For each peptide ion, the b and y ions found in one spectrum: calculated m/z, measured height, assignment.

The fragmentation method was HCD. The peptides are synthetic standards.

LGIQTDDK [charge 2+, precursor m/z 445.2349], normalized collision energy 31
147.113=22 y1
171.113=26 b2
262.140=36 y2
284.197=4 b3
303.640=1 y5^2+
360.182=9 y6^2+
377.167=10 y3
388.693=1 y7^2+
412.255=3 b4
478.214=38 y4
606.273=39 y5
628.330=4 b6
719.357=19 y6
743.357=1 b7
776.378=100 y7

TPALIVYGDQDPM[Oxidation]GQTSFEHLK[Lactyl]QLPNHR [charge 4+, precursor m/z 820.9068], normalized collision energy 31
175.119=75 y1
199.108=11 b2
270.145=44 b3
383.229=42 b4
496.313=54 b5
523.274=37 y4
560.294=7 y13^3+
595.381=33 b6
636.358=6 y5
703.350=100 y17^3+
758.445=18 b7
764.416=19 y6
784.378=75 y19^3+
839.937=20 y13^2+
920.118=12 b24^3+
932.477=77 y15^2+
964.532=12 y7
990.483=1 b26^3+
1005.994=7 y16^2+
1054.521=57 y17^2+
1058.552=12 b10
1077.616=1 y8
1173.579=28 b11
1214.675=1 y9
1262.088=7 y21^2+
1379.673=2 b24^2+

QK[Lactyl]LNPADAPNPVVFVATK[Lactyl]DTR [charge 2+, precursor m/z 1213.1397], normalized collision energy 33
175.119=81 y1
276.167=66 y2
329.182=52 b2
442.266=31 b3
763.394=27 y6
862.463=15 y7
1009.531=44 y8
1108.600=41 y9
1304.721=46 y11
1418.764=17 y12
1515.817=100 y13
1586.854=43 y14
1869.970=23 y17

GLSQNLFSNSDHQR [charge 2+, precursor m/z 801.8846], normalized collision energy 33
171.113=20 b2
175.119=43 y1
258.145=8 b3
303.178=17 y2
386.203=4 b4
440.236=44 y3
613.330=7 b6
642.295=15 y5
716.832=7 y12^2+
756.338=25 y6
843.370=85 y7
990.439=100 y8
1103.523=40 y9
1217.566=38 y10
1432.656=5 y12

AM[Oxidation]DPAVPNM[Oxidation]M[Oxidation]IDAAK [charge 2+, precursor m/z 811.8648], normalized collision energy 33
147.113=14 y1
218.150=3 y2
219.080=13 b2
289.187=3 y3
334.107=20 b3
404.214=4 y4
431.159=4 b4
502.197=12 b5
511.736=10 y9^2+
517.298=2 y5
561.270=3 y10^2+
601.265=23 b6
645.315=2 y12^2+
664.333=2 y6
812.361=100 b8
1022.465=61 y9
1121.533=5 y10
1192.570=2 y11
1289.623=8 y12
1404.650=4 y13

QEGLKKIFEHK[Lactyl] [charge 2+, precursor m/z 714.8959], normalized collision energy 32
110.071=10 imm H
258.108=6 b2
315.130=2 b3
356.193=43 y2
428.214=4 b4
437.245=5 y6^2+
537.303=1 b9^2+
556.309=4 b5
605.833=1 b10^2+
873.483=100 y6
944.556=6 b8
1073.599=51 b9

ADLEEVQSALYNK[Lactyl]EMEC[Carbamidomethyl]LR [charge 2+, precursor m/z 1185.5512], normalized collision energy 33
175.119=100 y1
288.203=38 y2
300.155=33 b3
429.198=77 b4
558.241=73 b5
657.309=63 b6

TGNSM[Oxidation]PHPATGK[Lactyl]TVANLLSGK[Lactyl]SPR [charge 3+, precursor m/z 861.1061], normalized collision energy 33
159.076=3 b2
175.119=18 y1
272.172=17 y2
273.119=4 b3
359.204=9 y3
360.151=5 b4
559.320=3 y4
616.341=36 y5
634.290=6 b12^2+
684.814=11 b13^2+
703.373=100 y6
741.298=7 b7
816.457=89 y7
883.431=8 b17^2+
929.541=28 y8
1043.584=47 y9
1067.458=6 b11
1114.621=45 y10
1213.690=8 y11
1267.574=12 b12
1314.738=7 y12
1368.621=6 b13

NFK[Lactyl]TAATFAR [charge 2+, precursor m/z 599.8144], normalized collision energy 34
175.119=28 y1
246.156=3 y2
262.119=5 b2
393.224=6 y3
462.235=22 b3
469.259=2 y8^2+
477.240=2 b8^2+
494.272=8 y4
565.309=25 y5
636.346=44 y6
737.394=100 y7
937.510=61 y8